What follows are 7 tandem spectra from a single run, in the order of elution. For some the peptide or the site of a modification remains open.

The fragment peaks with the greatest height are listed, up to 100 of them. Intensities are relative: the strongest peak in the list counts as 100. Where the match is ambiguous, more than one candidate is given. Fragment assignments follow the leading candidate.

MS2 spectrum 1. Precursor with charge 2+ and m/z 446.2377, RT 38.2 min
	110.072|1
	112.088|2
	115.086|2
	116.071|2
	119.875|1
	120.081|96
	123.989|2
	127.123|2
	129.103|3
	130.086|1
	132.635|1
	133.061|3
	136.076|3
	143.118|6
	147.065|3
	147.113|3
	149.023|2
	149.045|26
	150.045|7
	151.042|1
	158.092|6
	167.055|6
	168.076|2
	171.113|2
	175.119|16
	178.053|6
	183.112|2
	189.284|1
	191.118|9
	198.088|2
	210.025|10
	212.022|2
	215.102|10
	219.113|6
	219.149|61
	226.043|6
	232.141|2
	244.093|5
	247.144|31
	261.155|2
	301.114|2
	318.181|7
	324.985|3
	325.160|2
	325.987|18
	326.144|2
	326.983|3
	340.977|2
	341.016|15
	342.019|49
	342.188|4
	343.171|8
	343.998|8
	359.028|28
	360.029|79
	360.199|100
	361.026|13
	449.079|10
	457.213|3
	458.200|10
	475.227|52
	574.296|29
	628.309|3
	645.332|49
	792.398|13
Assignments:
  175.119 y1 +R
  232.141 y2 +G
  360.199 y3 +Q
  475.227 y4 +N[+0.9840]
  574.296 y5 +V
  645.332 y6 +A
  792.398 y7 +F
  247.144 b2 +VF
  318.181 b3 +A
  158.092 y1-NH3
  342.188 y3-H2O
  343.171 y3-NH3
  457.213 y4-H2O
  458.200 y4-NH3
  628.309 y6-NH3
  219.149 a2
  143.118 internal AV-CO
  171.113 internal AV
  191.118 internal FA-CO
  215.102 internal VN[+0.9840]
  219.113 internal FA
  244.093 internal N[+0.9840]Q
  301.114 internal N[+0.9840]QG
  112.088 R-NH3 immonium
  120.081 F immonium
Peptide call: VFAVN[+0.9840]QGR
Confidence in the match: 99%
Calculated mass: 890.4610 Da
Matched intensity: 62%
Bonds covered: 7 of 7
Observed mass: 890.461 Da

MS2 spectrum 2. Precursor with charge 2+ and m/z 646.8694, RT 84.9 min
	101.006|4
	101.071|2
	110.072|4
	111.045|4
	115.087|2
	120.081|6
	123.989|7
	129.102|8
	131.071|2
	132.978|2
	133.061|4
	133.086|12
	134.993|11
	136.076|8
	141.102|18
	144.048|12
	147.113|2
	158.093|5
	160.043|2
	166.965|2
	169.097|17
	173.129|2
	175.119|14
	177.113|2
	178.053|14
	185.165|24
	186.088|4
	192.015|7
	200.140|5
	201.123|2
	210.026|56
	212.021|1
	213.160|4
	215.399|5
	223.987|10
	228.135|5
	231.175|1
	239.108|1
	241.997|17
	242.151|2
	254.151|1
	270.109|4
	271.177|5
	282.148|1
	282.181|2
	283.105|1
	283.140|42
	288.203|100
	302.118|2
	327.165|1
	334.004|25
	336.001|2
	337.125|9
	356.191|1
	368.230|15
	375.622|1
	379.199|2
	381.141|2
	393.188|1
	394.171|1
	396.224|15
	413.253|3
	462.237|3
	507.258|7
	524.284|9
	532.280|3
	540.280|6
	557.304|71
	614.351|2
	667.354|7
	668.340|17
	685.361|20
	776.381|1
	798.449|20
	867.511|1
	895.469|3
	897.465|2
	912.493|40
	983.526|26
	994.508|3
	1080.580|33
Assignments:
  175.119 y1 +R
  288.203 y2 +L
  557.304 y5 +PGD
  685.361 y6 +Q
  798.449 y7 +L
  912.493 y8 +N
  983.526 y9 +A
  1080.580 y10 +P
  213.160 b2 +VL
  158.093 y1-NH3
  271.177 y2-NH3
  540.280 y5-NH3
  667.354 y6-H2O
  668.340 y6-NH3
  895.469 y8-NH3
  532.280 y10-NH3(2+)
  185.165 a2
  141.102 internal PA-CO
  169.097 internal PA
  186.088 internal AN
  200.140 internal NL-CO
  228.135 internal NL
  242.151 internal LQ
  270.109 internal PGD
  282.181 internal LPA
  283.140 internal PAN
  356.191 internal NLQ
  396.224 internal LPAN
  524.284 internal PANLQ
  101.071 Q immonium
Peptide call: VLPANLQPGDLR
Confidence in the match: 99%
Calculated mass: 1291.7248 Da
Matched intensity: 64%
Bonds covered: 8 of 11
Observed mass: 1291.724 Da

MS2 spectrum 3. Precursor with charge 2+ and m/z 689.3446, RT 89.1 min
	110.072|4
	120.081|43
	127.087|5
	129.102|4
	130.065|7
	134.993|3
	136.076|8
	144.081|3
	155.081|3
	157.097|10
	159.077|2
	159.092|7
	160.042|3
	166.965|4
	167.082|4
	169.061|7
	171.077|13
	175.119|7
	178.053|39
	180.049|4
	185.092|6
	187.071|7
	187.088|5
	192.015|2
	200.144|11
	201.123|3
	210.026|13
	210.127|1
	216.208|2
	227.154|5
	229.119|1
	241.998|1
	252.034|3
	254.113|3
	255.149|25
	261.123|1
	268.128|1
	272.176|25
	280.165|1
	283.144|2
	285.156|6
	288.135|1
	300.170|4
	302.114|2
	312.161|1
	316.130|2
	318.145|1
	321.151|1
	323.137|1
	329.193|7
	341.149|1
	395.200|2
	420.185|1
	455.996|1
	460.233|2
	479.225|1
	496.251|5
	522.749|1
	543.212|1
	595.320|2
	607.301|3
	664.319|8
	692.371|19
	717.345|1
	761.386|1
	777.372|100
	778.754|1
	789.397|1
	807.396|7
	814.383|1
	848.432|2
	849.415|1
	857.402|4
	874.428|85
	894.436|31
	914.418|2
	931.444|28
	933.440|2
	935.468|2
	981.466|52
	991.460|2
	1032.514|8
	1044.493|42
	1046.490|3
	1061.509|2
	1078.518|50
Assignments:
  175.119 y1 +R
  395.200 y3 +GY
  496.251 y4 +T
  595.320 y5 +V
  692.371 y6 +P
  807.396 y7 +S[+27.9949]
  894.436 y8 +S
  981.466 y9 +S
  1078.518 y10 +P
  300.170 b2 +WL
  321.151 y2-NH3
  479.225 y4-NH3
  789.397 y7-H2O
  272.176 a2
  136.076 Y immonium
  159.092 W immonium
Peptide call: WLPSSS[+27.9949]PVTGYR
Confidence in the match: 85%
Alternatives: other (15%)
Calculated mass: 1376.6725 Da
Matched intensity: 28%
Bonds covered: 9 of 11
Observed mass: 1376.675 Da

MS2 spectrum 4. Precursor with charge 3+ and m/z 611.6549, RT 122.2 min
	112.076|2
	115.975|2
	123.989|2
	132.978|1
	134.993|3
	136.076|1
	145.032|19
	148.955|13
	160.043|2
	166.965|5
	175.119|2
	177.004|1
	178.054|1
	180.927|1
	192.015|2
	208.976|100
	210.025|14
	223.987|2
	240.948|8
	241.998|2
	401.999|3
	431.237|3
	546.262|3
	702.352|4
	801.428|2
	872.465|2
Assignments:
  175.119 y1 +R
  431.237 y3 +QQ
  546.262 y4 +D
  702.352 y5 +K[+27.9949]
  801.428 y6 +V
  872.465 y7 +A
  136.076 Y immonium
Peptide call: GATYNIIVEAVK[+27.9949]DQQR
Confidence in the match: 40%
Alternatives: other (60%)
Observed mass: 1831.943 Da

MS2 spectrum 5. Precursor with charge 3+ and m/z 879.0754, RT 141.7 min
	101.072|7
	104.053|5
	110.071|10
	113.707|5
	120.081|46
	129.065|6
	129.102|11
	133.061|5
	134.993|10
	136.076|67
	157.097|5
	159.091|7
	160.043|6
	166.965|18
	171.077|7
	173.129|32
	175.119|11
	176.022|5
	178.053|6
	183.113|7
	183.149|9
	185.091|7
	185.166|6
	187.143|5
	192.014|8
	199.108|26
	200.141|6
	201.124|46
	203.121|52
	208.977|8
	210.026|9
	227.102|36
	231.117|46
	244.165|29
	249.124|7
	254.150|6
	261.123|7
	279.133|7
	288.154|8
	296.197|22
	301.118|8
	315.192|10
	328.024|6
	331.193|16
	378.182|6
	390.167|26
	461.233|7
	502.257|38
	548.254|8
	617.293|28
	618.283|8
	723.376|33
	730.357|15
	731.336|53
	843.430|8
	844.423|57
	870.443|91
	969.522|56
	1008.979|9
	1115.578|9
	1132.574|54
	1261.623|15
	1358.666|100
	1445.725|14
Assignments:
  244.165 y2 +PK
  331.193 y3 +S
  502.257 y5 +GN
  617.293 y6 +N[+0.9840]
  731.336 y7 +N
  844.423 y8 +L
  1115.578 y11 +GTL
  231.117 b2 +MV
  378.182 b3 +F
  129.102 y1-H2O
  157.097 y3-H2O(2+)
  548.254 b5-H2O
  203.121 a2
  301.118 internal ADGG
  104.053 M immonium
  120.081 F immonium
  136.076 Y immonium
Peptide call: MVFTSSADGGSYICTGTLLNN[+0.9840]GNSPK
Confidence in the match: 90%
Observed mass: 2634.204 Da

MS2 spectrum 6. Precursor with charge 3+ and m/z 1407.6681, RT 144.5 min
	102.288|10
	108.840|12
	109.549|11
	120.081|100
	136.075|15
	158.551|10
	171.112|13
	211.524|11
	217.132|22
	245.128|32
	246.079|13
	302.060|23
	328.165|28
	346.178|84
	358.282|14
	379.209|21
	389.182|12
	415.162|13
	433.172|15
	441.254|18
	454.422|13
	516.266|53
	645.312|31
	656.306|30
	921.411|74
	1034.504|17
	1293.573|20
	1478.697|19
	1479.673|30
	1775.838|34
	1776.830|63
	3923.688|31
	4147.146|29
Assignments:
  379.209 y3 +GFR
  516.266 y4 +H
  645.312 y5 +E
  921.411 y7 +FE
  1034.504 y8 +I
  1478.697 y12
  1775.838 y15 +PSL
  346.178 b3 +TPF
  328.165 b3-H2O
  441.254 b4-H2O
  171.112 a2
  217.132 internal PF-CO
  245.128 internal PF
  433.172 internal PGYD
  120.081 F immonium
  136.075 Y immonium
  1776.830 y15 13C
Peptide call: TPFITNPGYDTGN[+0.9840]GIQLPGTSGQQPSLGQQMIFEEHGFR
Confidence in the match: 20%
Alternatives: TPFITNPGYDTGNGIQLPGTSGQQPSLGQ[+0.9840]QMIFEEHGFR (15%); TPFITNPGYDTGNGIQLPGTSGQQPSLGQQ[+0.9840]MIFEEHGFR (10%); other (55%)
Observed mass: 4219.982 Da

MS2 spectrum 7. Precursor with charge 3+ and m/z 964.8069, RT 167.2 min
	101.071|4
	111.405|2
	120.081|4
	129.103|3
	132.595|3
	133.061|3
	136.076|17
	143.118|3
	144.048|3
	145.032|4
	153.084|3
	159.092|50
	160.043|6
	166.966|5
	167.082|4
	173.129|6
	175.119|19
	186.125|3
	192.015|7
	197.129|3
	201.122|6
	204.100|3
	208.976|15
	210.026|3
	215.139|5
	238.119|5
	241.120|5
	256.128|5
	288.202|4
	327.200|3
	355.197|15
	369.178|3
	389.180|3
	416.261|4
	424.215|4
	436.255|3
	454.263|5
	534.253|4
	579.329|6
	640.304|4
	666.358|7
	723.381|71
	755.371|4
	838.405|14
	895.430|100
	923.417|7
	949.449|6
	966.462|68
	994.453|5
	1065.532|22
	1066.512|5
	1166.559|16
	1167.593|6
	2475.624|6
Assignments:
  175.119 y1 +R
  288.202 y2 +L
  416.261 y3 +Q
  579.329 y4 +Y
  666.358 y5 +S
  723.381 y6 +G
  838.405 y7 +D
  895.430 y8 +G
  966.462 y9 +A
  1065.532 y10 +V
  949.449 y9-NH3
  215.139 a2
  173.129 internal TV-CO
  201.122 internal TV
  238.119 internal PSA-H2O
  256.128 internal PSA
  355.197 internal PSAV
  454.263 internal PSAVV
  101.071 Q immonium
  136.076 Y immonium
  159.092 W immonium
Peptide call: [+28.0313]-VDWPSAVVEGGSSGSGLLTVAGDGSYQLR
Confidence in the match: 40%
Alternatives: other (60%)
Observed mass: 2891.399 Da

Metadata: Enzyme used for proteolysis: trypsin. Measured on Q Exactive HF.